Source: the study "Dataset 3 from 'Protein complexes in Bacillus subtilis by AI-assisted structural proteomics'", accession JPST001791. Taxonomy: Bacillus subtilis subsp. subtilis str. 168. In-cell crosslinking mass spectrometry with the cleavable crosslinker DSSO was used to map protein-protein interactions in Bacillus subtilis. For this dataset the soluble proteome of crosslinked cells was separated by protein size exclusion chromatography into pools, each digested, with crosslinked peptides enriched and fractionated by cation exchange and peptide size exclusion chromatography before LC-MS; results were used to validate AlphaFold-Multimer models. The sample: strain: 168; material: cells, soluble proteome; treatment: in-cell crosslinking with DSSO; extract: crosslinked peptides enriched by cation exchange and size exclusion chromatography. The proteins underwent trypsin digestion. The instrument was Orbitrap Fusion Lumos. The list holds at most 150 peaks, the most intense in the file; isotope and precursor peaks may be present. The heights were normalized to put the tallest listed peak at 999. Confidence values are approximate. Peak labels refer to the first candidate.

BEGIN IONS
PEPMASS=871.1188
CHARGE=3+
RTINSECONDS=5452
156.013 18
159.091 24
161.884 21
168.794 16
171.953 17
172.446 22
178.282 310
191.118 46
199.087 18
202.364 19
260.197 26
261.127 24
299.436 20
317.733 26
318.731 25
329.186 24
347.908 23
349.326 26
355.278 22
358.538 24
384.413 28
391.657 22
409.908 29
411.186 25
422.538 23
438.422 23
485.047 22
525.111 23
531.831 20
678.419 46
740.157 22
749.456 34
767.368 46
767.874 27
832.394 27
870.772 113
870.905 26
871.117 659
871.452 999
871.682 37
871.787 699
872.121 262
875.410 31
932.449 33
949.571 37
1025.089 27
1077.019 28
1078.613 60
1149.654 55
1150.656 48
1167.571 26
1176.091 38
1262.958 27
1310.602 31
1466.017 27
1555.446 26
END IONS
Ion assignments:
  260.197 y(2) +LK
  678.419 y(6)
  749.456 y(7) +A
  949.571 y(9) +SL
  1078.613 y(10) +E
  1149.654 y(11) +A
  767.368 b(13) 2+
  875.410 b(15) 2+ +ES
  1167.571 b(21)-H2O 2+
  191.118 a(2)
  871.117 p 3+
  159.091 imm W
  767.874 b(13) 2+ iso1
  871.452 p 3+ iso1
  871.787 p 3+ iso2
  872.121 p 3+ iso3
  1150.656 y(11) iso1
Potential peptides:
#1 AFDDDRKVEWSLAESLAFASILK	fairly high
PTMs: none; Elemental formula: C119H183N29O37; Precursor mass error: +0.6 ppm; Share of listed intensity explained: 70%; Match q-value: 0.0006; Protein match: 2-oxoglutarate dehydrogenase E1 component (odhA, P23129); Position in protein: 588-610; Taxon: Bacillus subtilis; Observed mass: 2610.335 Da